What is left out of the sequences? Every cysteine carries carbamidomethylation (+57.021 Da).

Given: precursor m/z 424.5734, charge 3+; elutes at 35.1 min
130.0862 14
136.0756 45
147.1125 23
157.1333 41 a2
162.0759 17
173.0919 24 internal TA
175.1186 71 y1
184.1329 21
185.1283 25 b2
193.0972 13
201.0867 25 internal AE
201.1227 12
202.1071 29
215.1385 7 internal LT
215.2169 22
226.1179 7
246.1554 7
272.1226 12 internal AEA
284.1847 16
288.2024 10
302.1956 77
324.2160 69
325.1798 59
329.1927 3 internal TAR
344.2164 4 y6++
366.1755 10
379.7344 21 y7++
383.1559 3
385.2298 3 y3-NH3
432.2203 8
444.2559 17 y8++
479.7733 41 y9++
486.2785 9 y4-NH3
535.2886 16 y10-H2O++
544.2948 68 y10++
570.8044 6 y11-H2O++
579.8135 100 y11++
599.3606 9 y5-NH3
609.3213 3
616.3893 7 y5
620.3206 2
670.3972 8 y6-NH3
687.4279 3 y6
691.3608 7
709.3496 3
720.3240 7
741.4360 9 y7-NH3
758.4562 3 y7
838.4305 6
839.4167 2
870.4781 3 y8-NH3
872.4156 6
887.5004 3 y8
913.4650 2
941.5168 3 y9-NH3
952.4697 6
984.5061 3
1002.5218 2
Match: IAEAEAALTARR (confidence 0.99)
Molecular formula: C53H94N18O18
Theoretical neutral mass: 1270.6993 Da
Precursor error: -0.8 ppm
Explained intensity: 51%
Bond coverage: 8 of 11
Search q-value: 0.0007
Measured neutral mass: 1270.698 Da
Stretches of unproven order: L8-R11

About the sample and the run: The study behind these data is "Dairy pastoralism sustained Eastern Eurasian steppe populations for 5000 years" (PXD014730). The sample: organism: Homo sapiens (ancient); material: dental calculus; extract: demineralized, SP3 protein extraction. Protease: trypsin. The mass spectrometer used for acquisition was Q Exactive.